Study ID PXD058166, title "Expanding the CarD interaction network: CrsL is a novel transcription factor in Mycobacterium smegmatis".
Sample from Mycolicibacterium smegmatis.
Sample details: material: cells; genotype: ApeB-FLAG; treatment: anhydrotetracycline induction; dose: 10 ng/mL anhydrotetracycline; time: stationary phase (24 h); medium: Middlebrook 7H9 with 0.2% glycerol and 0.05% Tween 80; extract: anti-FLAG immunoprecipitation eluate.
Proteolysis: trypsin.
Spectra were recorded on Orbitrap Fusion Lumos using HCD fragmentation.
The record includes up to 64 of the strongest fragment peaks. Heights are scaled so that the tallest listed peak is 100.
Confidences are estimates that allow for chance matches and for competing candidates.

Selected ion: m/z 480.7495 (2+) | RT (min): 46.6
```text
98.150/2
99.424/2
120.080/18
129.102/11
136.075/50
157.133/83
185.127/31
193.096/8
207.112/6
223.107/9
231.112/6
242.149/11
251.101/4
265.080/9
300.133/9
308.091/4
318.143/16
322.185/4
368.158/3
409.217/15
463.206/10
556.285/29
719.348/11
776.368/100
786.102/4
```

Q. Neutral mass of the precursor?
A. Taking the proton mass 1.00728 off the m/z and then multiplying by 2 gives 959.484 Da.

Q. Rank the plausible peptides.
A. ALGYFSFR
How sure: 99%

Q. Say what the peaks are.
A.
| m/z | ion |
|---|---|
| 120.080 | imm(F) |
| 136.075 | imm(Y) |
| 157.133 | a2 |
| 185.127 | b2 |
| 242.149 | b3 |
| 322.185 | y2 |
| 368.158 | int GYF |
| 409.217 | y3 |
| 556.285 | y4 |
| 719.348 | y5 |
| 776.368 | y6 |

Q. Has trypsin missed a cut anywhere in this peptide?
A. None.